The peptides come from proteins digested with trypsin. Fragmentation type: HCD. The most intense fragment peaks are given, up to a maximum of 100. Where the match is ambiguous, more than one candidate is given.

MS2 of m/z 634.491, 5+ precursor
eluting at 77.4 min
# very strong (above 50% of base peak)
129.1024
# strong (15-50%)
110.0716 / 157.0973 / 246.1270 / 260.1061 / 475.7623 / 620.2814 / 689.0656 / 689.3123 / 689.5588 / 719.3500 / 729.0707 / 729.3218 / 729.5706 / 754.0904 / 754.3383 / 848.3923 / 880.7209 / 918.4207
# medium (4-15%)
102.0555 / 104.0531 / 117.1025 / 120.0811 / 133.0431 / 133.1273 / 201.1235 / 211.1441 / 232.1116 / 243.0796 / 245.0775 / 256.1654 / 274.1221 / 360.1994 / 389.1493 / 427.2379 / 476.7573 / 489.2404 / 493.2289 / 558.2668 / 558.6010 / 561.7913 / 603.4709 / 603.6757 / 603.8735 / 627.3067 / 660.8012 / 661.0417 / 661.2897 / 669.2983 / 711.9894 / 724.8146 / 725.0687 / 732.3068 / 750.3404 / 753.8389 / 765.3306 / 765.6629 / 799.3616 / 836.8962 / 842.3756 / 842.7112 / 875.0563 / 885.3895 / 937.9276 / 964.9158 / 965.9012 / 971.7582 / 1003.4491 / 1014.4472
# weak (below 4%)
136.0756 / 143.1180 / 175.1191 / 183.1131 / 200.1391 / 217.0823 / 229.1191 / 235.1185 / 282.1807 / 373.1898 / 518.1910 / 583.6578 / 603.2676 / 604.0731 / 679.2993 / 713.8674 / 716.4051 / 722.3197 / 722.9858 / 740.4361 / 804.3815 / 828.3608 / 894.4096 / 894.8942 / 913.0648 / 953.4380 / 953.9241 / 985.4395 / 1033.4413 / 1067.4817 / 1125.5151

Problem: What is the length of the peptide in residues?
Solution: Number of residues: 27.

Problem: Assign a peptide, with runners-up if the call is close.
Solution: GVVC(+57.02)IDEFDKMSDMDRTAIHEVMEQGR, probability 99%

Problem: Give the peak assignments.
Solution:
102.0555  imm. E
104.0531  imm. M
110.0716  imm. H
120.0811  imm. F
129.1024  a2
133.0431  imm. C(cam)
157.0973  b2
175.1191  y1
201.1235  int(ID-CO)
217.0823  int(DE-CO)
229.1191  int(ID)
232.1116  int(VC(+57.02)-CO)
245.0775  int(DE)
246.1270  int(C(+57.02)I-CO)
256.1654  b3
260.1061  int(VC(+57.02))
274.1221  int(C(+57.02)I)
360.1994  y3
373.1898  int(VC(+57.02)I)
389.1493  int(C(+57.02)ID)
489.2404  y4
493.2289  y8^2
518.1910  int(C(+57.02)IDE)
558.2668  y14^3
558.6010  y14^3 M+1
603.2676  y25^5
603.4709  y25^5 M+1
603.6757  y25^5 M+2
603.8735  y25^5 M+3
620.2814  y5
669.2983  y17^3
713.8674  y12^2
719.3500  y6
750.3404  y19^3
799.3616  y20^3
836.8962  y14^2
842.3756  y21^3
842.7112  y21^3 M+1
848.3923  y7
880.7209  y22^3
894.4096  y15^2
918.4207  y23^3
937.9276  y16^2
971.7582  y24^3
1003.4491  y17^2